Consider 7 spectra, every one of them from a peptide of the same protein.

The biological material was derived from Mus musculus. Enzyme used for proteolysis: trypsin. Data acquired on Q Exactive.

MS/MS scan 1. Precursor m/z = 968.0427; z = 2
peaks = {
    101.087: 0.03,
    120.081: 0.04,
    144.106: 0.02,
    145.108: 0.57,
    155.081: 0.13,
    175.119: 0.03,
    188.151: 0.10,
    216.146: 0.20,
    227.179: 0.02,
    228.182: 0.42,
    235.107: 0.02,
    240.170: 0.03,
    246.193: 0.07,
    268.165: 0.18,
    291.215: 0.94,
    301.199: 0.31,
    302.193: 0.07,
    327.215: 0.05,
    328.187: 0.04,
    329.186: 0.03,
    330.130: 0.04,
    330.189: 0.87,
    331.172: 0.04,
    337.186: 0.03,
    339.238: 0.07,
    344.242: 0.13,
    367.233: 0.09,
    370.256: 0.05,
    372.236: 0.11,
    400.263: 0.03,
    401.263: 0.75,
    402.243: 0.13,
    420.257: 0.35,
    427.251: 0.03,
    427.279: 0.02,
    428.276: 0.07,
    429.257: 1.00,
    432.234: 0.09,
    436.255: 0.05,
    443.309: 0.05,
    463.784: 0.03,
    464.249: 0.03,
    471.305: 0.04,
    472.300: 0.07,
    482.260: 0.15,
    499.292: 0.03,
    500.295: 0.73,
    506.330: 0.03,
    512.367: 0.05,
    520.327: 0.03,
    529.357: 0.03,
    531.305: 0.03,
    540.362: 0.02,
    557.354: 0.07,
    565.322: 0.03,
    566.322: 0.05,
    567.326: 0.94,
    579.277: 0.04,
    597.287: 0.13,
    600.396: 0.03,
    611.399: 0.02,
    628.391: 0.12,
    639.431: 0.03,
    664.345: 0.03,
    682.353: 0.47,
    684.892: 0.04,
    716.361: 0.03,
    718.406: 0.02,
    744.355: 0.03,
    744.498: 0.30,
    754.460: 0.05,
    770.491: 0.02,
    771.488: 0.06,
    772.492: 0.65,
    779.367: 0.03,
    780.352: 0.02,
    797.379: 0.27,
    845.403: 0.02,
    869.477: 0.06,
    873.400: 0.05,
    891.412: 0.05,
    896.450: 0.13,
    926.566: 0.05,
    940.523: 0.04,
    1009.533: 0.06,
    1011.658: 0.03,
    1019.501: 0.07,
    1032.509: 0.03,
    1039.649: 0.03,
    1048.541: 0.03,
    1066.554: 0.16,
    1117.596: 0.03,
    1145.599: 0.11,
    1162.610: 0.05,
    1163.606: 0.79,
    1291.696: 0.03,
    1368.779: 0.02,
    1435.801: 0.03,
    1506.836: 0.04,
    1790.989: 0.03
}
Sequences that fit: {"[iTRAQ4plex]-ANVAK[iTRAQ4plex]PGLVDDFEK[iTRAQ4plex]": "90%"}
Annotation: 120.081 is imm(F), 145.108 is cleaved tag, 155.081 is internal-PG, 188.151 is a1, 216.146 is b1, 268.165 is internal-PGL, 291.215 is y1, 302.193 is a2, 328.187 is internal-LVD, 330.130 is internal-VDD, 330.189 is b2, 344.242 is internal-AK[iTRAQ4plex], 367.233 is internal-PGLV, 370.256 is internal-K[iTRAQ4plex]P, 401.263 is a3, 402.243 is y2-H2O, 420.257 is y2, 427.279 is internal-K[iTRAQ4plex]PG, 429.257 is b3, 443.309 is internal-VAK[iTRAQ4plex], 463.784 is b7^2, 472.300 is a4, 482.260 is internal-PGLVD, 500.295 is b4, 520.327 is b8^2, 540.362 is internal-VAK[iTRAQ4plex]P, 557.354 is internal-NVAK[iTRAQ4plex], 567.326 is y3, 597.287 is internal-PGLVDD, 664.345 is y4-H2O, 682.353 is y4, 684.892 is b11^2, 718.406 is y10^2, 744.498 is a5, 772.492 is b5, 779.367 is y5-H2O, 780.352 is y5-NH3, 797.379 is y5, 896.450 is y6, 926.566 is b7, 1009.533 is y7, 1011.658 is a8, 1039.649 is b8, 1048.541 is y8-H2O, 1066.554 is y8, 1145.599 is y9-H2O, 1163.606 is y9, 1368.779 is b11, 1435.801 is y10, 1506.836 is y11

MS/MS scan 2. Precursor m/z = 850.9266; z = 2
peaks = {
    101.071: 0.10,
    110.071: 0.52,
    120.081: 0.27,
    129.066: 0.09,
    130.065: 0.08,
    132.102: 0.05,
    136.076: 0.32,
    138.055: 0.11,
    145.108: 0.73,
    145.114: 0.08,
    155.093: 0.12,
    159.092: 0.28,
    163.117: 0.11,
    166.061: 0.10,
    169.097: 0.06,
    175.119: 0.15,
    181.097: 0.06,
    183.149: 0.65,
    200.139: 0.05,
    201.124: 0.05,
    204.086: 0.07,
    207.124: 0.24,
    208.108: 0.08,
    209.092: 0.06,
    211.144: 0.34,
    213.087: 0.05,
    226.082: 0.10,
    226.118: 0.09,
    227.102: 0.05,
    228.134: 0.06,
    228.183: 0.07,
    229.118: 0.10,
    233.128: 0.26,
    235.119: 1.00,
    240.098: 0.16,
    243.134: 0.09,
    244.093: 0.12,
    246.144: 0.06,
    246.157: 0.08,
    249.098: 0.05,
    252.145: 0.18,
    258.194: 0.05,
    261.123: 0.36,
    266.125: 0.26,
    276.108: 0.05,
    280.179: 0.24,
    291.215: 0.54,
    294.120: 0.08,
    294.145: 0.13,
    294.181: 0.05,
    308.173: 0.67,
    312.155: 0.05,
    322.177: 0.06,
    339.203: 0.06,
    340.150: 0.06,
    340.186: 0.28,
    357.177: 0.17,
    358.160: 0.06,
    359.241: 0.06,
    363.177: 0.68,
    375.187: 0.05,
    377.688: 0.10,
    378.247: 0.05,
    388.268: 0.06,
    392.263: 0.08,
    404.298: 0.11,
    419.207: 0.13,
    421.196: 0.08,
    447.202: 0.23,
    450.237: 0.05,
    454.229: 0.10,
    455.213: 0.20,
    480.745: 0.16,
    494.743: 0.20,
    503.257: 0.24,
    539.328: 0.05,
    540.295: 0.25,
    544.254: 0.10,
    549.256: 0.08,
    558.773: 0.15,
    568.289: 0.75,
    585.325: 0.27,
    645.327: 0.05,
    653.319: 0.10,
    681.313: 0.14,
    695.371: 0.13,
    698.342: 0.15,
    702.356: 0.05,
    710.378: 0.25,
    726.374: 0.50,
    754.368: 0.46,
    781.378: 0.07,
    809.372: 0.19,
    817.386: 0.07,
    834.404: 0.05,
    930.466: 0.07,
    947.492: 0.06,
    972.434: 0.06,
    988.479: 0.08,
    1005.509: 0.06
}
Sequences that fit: {"[iTRAQ4plex]-YPYWPHQPIENL": "99%"}
Annotation: 101.071 is imm(Q), 110.071 is imm(H), 132.102 is y1, 136.076 is imm(Y), 145.108 is cleaved tag, 159.092 is imm(W), 228.134 is y2-H2O, 229.118 is y2-NH3, 246.144 is y2, 280.179 is a1, 308.173 is b1, 322.177 is internal-PIE-H2O, 339.203 is internal-QPI, 340.186 is internal-PIE, 357.177 is y3-H2O, 358.160 is y3-NH3, 363.177 is internal-PHQ, 375.187 is y3, 421.196 is internal-WPH, 447.202 is internal-PYW, 454.229 is internal-PIEN, 494.743 is b6^2, 540.295 is a3, 544.254 is internal-PYWP, 549.256 is internal-WPHQ, 558.773 is b7^2, 568.289 is b3, 585.325 is y5, 681.313 is internal-PYWPH, 695.371 is y6-H2O, 702.356 is internal-PHQPIE, 726.374 is a4, 754.368 is b4, 809.372 is internal-PYWPHQ, 930.466 is y8-NH3, 947.492 is y8, 988.479 is b6

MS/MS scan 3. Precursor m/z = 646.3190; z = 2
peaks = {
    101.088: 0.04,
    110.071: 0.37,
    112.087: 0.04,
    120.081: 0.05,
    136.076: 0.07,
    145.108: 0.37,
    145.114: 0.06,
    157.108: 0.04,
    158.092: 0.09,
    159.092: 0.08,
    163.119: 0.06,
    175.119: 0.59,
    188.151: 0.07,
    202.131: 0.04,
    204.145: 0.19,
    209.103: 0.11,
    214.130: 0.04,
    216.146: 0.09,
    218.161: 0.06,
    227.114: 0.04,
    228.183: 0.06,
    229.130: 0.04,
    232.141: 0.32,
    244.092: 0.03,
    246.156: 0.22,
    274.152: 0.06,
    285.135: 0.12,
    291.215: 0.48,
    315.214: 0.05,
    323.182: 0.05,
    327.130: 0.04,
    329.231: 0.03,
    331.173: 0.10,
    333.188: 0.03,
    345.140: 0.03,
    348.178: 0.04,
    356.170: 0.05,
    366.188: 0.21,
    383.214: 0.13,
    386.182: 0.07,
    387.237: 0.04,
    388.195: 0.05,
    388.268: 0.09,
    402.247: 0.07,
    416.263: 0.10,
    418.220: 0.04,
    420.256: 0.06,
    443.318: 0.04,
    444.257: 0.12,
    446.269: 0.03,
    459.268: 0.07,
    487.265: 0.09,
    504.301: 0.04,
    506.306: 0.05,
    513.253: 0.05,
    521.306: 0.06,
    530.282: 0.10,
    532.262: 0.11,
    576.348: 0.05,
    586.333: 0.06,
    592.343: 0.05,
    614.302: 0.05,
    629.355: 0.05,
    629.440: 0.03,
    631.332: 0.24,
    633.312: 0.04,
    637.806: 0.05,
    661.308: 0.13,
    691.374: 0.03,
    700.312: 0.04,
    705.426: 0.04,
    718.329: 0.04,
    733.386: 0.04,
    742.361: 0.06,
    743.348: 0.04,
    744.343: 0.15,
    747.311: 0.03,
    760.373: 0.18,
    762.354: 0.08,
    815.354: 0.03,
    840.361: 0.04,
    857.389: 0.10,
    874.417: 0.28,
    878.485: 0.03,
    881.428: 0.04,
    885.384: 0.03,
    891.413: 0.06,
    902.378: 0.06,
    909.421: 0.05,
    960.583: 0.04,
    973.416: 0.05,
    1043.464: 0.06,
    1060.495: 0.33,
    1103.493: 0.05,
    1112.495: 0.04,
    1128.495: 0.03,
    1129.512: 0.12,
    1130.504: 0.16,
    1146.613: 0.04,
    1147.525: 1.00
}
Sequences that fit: {"[iTRAQ4plex]-SWNETFHAR": "99%"}
Annotation: 110.071 is imm(H), 112.087 is imm(R-NH3), 120.081 is imm(F), 145.108 is cleaved tag, 157.108 is y1-H2O, 158.092 is y1-NH3, 159.092 is imm(W), 175.119 is y1, 204.145 is a1, 209.103 is internal-HA, 229.130 is y2-NH3, 232.141 is b1, 244.092 is internal-NE, 246.156 is y2, 285.135 is internal-FH, 327.130 is internal-NET-H2O, 345.140 is internal-NET, 356.170 is internal-FHA, 366.188 is y3-NH3, 383.214 is y3, 386.182 is internal-TFH, 418.220 is b2, 513.253 is y4-NH3, 530.282 is y4, 532.262 is b3, 614.302 is y5-NH3, 631.332 is y5, 633.312 is a4, 637.806 is precursor-NH3^2, 661.308 is b4, 742.361 is y6-H2O, 743.348 is y6-NH3, 744.343 is b5-H2O, 760.373 is y6, 762.354 is b5, 857.389 is y7-NH3, 874.417 is y7, 881.428 is a6, 891.413 is b6-H2O, 909.421 is b6, 1043.464 is y8-NH3, 1060.495 is y8

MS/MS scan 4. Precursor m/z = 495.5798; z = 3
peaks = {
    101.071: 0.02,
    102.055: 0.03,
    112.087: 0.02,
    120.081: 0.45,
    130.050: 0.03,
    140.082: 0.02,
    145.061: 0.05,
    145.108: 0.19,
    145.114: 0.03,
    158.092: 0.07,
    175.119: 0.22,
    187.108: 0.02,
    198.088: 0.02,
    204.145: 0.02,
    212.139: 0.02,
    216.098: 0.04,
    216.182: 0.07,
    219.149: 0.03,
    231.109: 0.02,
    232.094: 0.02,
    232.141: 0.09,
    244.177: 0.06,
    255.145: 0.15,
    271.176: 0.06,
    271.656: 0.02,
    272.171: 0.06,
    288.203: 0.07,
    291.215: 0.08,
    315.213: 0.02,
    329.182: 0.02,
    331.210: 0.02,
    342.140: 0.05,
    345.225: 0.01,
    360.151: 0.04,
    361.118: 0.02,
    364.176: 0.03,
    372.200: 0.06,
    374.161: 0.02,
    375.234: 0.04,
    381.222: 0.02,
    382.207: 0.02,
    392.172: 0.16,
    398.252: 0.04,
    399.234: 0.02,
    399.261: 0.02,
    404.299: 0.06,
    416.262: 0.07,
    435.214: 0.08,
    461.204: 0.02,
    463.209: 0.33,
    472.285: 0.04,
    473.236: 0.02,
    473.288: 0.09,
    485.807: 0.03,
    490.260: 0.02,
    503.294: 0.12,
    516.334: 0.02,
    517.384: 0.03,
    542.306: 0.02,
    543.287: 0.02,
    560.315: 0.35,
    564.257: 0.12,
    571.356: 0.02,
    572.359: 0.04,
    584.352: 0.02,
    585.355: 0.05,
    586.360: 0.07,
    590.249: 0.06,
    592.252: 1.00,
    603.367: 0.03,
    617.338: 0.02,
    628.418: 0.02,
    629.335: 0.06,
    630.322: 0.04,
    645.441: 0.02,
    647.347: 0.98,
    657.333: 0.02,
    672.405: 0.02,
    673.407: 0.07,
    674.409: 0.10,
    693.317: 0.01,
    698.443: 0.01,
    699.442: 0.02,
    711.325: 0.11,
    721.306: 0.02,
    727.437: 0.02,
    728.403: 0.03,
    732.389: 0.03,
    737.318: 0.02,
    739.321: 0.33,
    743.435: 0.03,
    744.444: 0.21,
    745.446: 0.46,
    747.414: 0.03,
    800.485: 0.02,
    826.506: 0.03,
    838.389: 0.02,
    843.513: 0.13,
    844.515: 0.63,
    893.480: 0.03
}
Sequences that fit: {"[iTRAQ4plex]-SC[Carbamidomethyl]AEFVSGSQLR": "99%"}
Annotation: 101.071 is imm(Q), 102.055 is imm(E), 112.087 is imm(R-NH3), 120.081 is imm(F), 145.061 is internal-SG, 145.108 is cleaved tag, 158.092 is y1-NH3, 175.119 is y1, 187.108 is internal-VS, 198.088 is internal-SQ-H2O, 204.145 is a1, 216.098 is internal-SQ, 232.094 is internal-SGS, 232.141 is b1, 271.176 is y2-NH3, 271.656 is y5-H2O^2, 288.203 is y2, 329.182 is internal-SQL, 360.151 is internal-SGSQ, 361.118 is internal-C[Carbamidomethyl]AE, 364.176 is a2, 374.161 is b2-H2O, 392.172 is b2, 398.252 is y3-H2O, 399.234 is y3-NH3, 416.262 is y3, 435.214 is a3, 463.209 is b3, 503.294 is y4, 542.306 is y5-H2O, 543.287 is y5-NH3, 560.315 is y5, 564.257 is a4, 592.252 is b4, 629.335 is y6-H2O, 630.322 is y6-NH3, 647.347 is y6, 711.325 is a5, 721.306 is b5-H2O, 728.403 is y7-H2O, 739.321 is b5, 838.389 is b6, 893.480 is y8

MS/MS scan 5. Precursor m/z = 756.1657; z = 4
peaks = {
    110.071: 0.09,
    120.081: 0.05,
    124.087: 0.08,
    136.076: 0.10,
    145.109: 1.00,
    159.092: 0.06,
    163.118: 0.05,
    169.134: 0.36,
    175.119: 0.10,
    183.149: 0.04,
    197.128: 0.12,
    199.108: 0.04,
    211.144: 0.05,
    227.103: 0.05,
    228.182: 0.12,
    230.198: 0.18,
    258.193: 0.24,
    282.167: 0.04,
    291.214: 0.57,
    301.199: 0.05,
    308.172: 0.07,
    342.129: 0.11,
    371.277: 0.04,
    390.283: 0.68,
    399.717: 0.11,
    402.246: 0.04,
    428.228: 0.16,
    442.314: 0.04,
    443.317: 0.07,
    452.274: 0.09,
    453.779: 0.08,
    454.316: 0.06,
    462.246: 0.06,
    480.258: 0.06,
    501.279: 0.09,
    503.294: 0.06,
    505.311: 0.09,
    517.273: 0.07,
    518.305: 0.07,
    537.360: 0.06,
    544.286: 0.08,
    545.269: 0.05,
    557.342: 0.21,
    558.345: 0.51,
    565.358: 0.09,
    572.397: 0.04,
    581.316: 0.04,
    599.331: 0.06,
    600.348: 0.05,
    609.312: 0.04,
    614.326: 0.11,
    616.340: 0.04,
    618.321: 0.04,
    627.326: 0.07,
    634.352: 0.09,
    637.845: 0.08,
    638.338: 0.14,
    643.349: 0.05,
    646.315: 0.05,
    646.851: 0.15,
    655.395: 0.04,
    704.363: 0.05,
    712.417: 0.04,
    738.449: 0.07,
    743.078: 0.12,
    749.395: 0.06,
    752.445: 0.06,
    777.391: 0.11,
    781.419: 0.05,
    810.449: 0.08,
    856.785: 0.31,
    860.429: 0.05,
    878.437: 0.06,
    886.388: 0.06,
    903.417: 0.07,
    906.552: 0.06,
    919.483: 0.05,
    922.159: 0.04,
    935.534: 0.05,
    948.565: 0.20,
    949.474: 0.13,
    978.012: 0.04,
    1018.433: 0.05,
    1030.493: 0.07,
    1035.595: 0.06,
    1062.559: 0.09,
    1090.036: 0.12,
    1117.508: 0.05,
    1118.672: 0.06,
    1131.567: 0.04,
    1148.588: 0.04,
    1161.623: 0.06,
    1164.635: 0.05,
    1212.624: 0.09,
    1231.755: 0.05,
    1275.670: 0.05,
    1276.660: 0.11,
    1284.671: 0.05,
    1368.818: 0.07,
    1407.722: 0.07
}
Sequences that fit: {"[iTRAQ4plex]-IPVPEDK[iTRAQ4plex]YTALVDQEEK[iTRAQ4plex]EDVK[iTRAQ4plex]": "99%"}
Annotation: 136.076 is imm(Y), 145.109 is cleaved tag, 230.198 is a1, 258.193 is b1, 291.214 is y1, 342.129 is internal-PED, 390.283 is y2, 453.779 is y5^2, 454.316 is b3, 505.311 is y3, 517.273 is internal-EDK[iTRAQ4plex], 518.305 is y6^2, 614.326 is internal-PEDK[iTRAQ4plex], 616.340 is y4-H2O, 634.352 is y4, 637.845 is y8-H2O^2, 638.338 is y8-NH3^2, 646.315 is internal-EK[iTRAQ4plex]ED, 646.851 is y8^2, 704.363 is y9^2, 743.078 is y15^3, 777.391 is internal-PEDK[iTRAQ4plex]Y, 781.419 is y16^3, 810.449 is y11^2, 856.785 is y18^3, 878.437 is internal-PEDK[iTRAQ4plex]YT, 906.552 is y5, 922.159 is y20^3, 978.012 is y14^2, 1035.595 is y6, 1164.635 is y7, 1275.670 is y8-NH3, 1284.671 is y18^2, 1407.722 is y9

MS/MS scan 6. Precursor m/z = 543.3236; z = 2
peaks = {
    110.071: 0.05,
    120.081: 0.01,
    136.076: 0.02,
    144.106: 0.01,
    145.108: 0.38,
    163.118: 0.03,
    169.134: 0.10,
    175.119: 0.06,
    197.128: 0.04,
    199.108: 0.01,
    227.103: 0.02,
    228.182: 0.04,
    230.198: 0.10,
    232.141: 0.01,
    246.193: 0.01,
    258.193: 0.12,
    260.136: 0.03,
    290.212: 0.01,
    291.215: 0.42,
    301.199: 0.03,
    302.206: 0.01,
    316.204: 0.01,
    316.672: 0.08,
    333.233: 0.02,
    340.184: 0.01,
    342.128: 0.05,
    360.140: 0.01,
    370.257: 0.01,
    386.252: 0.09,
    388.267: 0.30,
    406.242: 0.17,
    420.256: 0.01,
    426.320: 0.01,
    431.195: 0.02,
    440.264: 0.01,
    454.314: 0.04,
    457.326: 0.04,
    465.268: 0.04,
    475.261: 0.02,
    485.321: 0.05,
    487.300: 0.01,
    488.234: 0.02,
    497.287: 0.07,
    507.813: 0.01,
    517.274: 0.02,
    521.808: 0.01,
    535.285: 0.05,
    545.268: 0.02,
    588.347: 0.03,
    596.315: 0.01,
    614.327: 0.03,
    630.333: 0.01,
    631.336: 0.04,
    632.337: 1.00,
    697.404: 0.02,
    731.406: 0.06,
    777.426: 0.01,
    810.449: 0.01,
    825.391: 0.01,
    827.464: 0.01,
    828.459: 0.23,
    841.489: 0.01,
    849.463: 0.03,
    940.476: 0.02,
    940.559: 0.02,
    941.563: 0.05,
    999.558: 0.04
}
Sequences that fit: {"[iTRAQ4plex]-IPVPEDK[iTRAQ4plex]": "99%"}
Annotation: 145.108 is cleaved tag, 169.134 is internal-PV-CO, 197.128 is internal-PV, 199.108 is internal-PE-CO, 227.103 is internal-PE, 230.198 is a1, 258.193 is b1, 291.215 is y1, 316.672 is y4^2, 342.128 is internal-PED, 406.242 is y2, 426.320 is a3, 454.314 is b3, 517.274 is y3-H2O, 535.285 is y3, 614.327 is y4-H2O, 632.337 is y4, 731.406 is y5, 777.426 is b6-H2O, 810.449 is y6-H2O, 828.459 is y6

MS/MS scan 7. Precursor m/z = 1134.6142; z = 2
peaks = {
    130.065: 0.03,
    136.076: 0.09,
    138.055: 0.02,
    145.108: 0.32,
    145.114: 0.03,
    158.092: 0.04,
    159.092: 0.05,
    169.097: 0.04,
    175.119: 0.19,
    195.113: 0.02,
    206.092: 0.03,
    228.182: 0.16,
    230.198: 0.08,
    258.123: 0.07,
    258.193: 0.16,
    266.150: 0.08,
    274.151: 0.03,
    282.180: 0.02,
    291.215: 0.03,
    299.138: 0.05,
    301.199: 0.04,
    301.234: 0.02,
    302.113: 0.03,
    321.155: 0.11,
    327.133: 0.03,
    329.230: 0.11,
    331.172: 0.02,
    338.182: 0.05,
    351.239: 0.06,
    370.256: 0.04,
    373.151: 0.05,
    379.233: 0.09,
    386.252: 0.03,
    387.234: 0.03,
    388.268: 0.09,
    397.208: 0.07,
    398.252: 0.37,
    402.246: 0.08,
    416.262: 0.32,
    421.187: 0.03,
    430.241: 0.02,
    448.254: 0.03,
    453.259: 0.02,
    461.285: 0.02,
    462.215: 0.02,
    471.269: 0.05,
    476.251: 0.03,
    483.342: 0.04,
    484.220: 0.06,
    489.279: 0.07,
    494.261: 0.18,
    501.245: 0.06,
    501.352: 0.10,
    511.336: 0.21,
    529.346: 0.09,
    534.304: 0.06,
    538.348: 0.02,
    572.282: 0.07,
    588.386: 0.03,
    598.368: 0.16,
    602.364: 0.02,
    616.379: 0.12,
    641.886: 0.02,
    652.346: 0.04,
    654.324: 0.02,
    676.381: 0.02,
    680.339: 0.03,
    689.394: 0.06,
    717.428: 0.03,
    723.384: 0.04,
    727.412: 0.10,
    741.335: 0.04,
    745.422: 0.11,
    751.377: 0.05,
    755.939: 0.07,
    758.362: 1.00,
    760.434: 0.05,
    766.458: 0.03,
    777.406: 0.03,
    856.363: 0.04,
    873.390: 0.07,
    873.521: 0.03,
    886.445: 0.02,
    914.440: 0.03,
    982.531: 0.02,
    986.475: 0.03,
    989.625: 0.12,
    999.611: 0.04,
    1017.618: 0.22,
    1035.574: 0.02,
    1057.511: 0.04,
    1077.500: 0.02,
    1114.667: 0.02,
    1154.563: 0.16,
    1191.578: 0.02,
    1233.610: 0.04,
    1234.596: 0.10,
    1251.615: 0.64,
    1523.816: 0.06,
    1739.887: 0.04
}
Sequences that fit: {"[iTRAQ4plex]-LASLSEK[iTRAQ4plex]PPAIDWAYYR": "99%"}
Annotation: 136.076 is imm(Y), 145.108 is cleaved tag, 158.092 is y1-NH3, 159.092 is imm(W), 169.097 is internal-PA, 175.119 is y1, 195.113 is internal-PP, 230.198 is a1, 258.123 is internal-WA, 258.193 is b1, 266.150 is internal-PPA, 282.180 is internal-PAI, 299.138 is internal-YY-CO, 301.234 is a2, 302.113 is internal-DW, 321.155 is y2-NH3, 327.133 is internal-YY, 329.230 is b2, 338.182 is y2, 370.256 is internal-K[iTRAQ4plex]P, 373.151 is internal-DWA, 379.233 is internal-PPAI, 388.268 is a3, 397.208 is internal-PAID, 398.252 is b3-H2O, 402.246 is internal-EK[iTRAQ4plex], 416.262 is b3, 421.187 is internal-WAY, 471.269 is internal-SEK[iTRAQ4plex]-H2O, 484.220 is y3-NH3, 489.279 is internal-SEK[iTRAQ4plex], 494.261 is internal-PPAID, 501.245 is y3, 501.352 is a4, 511.336 is b4-H2O, 529.346 is b4, 538.348 is internal-K[iTRAQ4plex]PPA, 572.282 is y4, 588.386 is a5, 598.368 is b5-H2O, 602.364 is internal-LSEK[iTRAQ4plex], 616.379 is b5, 641.886 is b10^2, 654.324 is internal-PAIDWA, 680.339 is internal-PPAIDW, 717.428 is a6, 727.412 is b6-H2O, 741.335 is y5-NH3, 745.422 is b6, 755.939 is b12^2, 758.362 is y5, 856.363 is y6-NH3, 873.390 is y6, 986.475 is y7, 989.625 is a7, 999.611 is b7-H2O, 1017.618 is b7, 1057.511 is y8, 1114.667 is b8, 1154.563 is y9, 1233.610 is y10-H2O, 1234.596 is y10-NH3, 1251.615 is y10, 1523.816 is y11, 1739.887 is y13

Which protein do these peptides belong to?
ATP synthase peripheral stalk subunit d, mitochondrial (Atp5pd, Q9DCX2).

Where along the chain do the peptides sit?
SWNETFHAR (33-41), LASLSEKPPAIDWAYYR (42-58), ANVAKPGLVDDFEK (59-72), IPVPEDK (79-85), IPVPEDKYTALVDQEEKEDVK (79-99), SCAEFVSGSQLR (100-111), YPYWPHQPIENL (150-161).

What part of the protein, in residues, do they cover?
The peptides include 85 of the 161 residues of the protein (53%).